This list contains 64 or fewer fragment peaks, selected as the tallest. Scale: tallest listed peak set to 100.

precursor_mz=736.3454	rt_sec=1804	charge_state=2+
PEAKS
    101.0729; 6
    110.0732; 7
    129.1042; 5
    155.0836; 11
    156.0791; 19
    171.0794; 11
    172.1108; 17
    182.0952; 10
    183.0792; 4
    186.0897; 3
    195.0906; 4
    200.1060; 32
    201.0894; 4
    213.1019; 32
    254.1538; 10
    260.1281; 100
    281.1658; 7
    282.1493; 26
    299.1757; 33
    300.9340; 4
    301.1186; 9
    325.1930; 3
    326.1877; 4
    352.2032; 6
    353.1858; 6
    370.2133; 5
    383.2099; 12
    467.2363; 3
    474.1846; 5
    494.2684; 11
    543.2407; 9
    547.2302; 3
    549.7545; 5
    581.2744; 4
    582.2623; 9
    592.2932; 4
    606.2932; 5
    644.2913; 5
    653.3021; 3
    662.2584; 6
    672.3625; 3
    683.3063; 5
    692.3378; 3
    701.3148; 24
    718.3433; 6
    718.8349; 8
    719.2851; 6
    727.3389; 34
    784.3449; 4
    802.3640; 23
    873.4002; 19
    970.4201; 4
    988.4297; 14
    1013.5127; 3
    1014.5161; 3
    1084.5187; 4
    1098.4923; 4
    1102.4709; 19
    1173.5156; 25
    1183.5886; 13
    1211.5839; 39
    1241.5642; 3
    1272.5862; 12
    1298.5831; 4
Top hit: QAVANDATGTC[+57.0215]GIGH (confidence 0.99)
Mods: carbamidomethylation on C11
Elemental formula: C58H94N20O23S
Theoretical neutral mass: 1470.6521 Da
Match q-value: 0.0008
From protein: Glutamine--fructose-6-phosphate aminotransferase [isomerizing] (glmS, A0A2X0QFP9)
Species: Brochothrix thermosphacta
Measured neutral mass: 1470.676 Da
Annotation: 101.0729 a1+ | 110.0732 immonium H | 156.0791 y1+ | 172.1108 a2+ | 182.0952 b2-H2O+ | 183.0792 b2-NH3+ | 186.0897 internal-AN | 195.0906 y2-H2O+ | 200.1060 b2+ | 213.1019 y2+ | 260.1281 internal-TGT | 281.1658 b3-H2O+ | 282.1493 b3-NH3+ | 299.1757 b3+ | 301.1186 internal-AND | 326.1877 y3+ | 352.2032 b4-H2O+ | 353.1858 b4-NH3+ | 370.2133 b4+ | 383.2099 y4+ | 467.2363 b5-NH3+ | 543.2407 y5+ | 581.2744 b6-H2O+ | 582.2623 b6-NH3+ | 644.2913 y6+ | 653.3021 b7-NH3+ | 683.3063 y7-H2O+ | 701.3148 y7+ | 727.3389 parent-H2O++ | 784.3449 y8-H2O+ | 802.3640 y8+ | 873.4002 y9+ | 970.4201 y10-H2O+ | 988.4297 y10+ | 1102.4709 y11+ | 1173.5156 y12+ | 1272.5862 y13+

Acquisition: Recorded for this sample: material: bacterial cells; medium: meat simulation medium; time: exponential growth phase. Protease used: trypsin. Spectra were acquired by HCD fragmentation; the instrument was Q Exactive HF-X.